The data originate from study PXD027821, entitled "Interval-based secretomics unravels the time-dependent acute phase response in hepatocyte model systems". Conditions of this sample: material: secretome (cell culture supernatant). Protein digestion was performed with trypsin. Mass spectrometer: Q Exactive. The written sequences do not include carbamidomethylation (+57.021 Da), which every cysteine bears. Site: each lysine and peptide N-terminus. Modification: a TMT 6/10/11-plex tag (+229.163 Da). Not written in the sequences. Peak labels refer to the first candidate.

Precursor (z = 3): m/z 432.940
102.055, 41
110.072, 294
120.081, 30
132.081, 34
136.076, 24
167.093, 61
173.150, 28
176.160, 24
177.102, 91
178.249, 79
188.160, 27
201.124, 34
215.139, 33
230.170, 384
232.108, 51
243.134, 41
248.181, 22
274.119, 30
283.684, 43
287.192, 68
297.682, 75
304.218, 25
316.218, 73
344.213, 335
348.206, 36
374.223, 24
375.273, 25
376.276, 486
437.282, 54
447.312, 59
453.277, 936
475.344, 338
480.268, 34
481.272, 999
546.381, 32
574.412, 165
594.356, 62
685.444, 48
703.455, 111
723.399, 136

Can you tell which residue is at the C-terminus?
Lysine (K)

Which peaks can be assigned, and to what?
376.276 is y1, 475.344 is y2, 574.412 is y3, 703.455 is y4, 287.192 is b1, 344.213 is b2, 481.272 is b3, 594.356 is b4, 297.682 is b4++, 723.399 is b5, 685.444 is y4-H2O, 316.218 is a2, 453.277 is a3, 215.139 is internal LE-CO, 243.134 is internal LE, 102.055 is imm. E, 110.072 is imm. H, 230.170 is intact tag

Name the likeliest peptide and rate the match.
#1 GGHLEVVK | 99%

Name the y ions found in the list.
y1, y2, y3 and y4.

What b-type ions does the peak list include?
b1, b2, b3, b4 and b5.

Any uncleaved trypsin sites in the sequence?
No, none.

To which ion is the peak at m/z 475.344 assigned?
The peak at m/z 475.344 belongs to y2, i.e. the last 2 residues (VK), charge 1+.